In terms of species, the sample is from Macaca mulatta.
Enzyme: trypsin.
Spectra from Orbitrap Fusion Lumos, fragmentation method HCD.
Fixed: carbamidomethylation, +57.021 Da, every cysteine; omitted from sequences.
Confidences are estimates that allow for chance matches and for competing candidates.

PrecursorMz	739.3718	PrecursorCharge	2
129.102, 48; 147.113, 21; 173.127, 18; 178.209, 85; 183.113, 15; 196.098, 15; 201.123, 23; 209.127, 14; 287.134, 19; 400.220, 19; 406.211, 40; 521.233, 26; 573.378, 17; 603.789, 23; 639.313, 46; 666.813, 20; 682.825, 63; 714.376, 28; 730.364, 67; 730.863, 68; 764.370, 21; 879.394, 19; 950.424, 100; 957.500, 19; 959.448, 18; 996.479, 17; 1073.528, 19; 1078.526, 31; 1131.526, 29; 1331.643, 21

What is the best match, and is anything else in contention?
ISAGAKADKDDCVK
P(correct): 0.99
Other contenders: -

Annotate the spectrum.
{"y1": 147.11, "y3": 406.21, "y4": 521.23, "y6": 764.37, "y7": 879.39, "y8": 950.42, "y9": 1078.53, "y11++": 603.79, "y12++": 639.31, "y13++": 682.83, "b2": 201.12, "b5": 400.22, "b8": 714.38, "b10": 957.50, "b13": 1331.64, "y1-H2O": 129.10, "y10-H2O": 1131.53, "b2-H2O": 183.11, "a2": 173.13, "p-H2O++": 730.36, "p-NH3++": 730.86, "SAGA internal": 287.13}

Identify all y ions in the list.
y1, y3, y4, y6, y7, y8, y9, y11, y12 and y13.

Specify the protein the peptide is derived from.
Complement component C9 (C9, F7GRY2), residues 396 to 409.

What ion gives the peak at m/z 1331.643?
The signal at m/z 1331.643 is annotated b13: the first 13 residues (ISAGAKADKDDCV), charge 1+.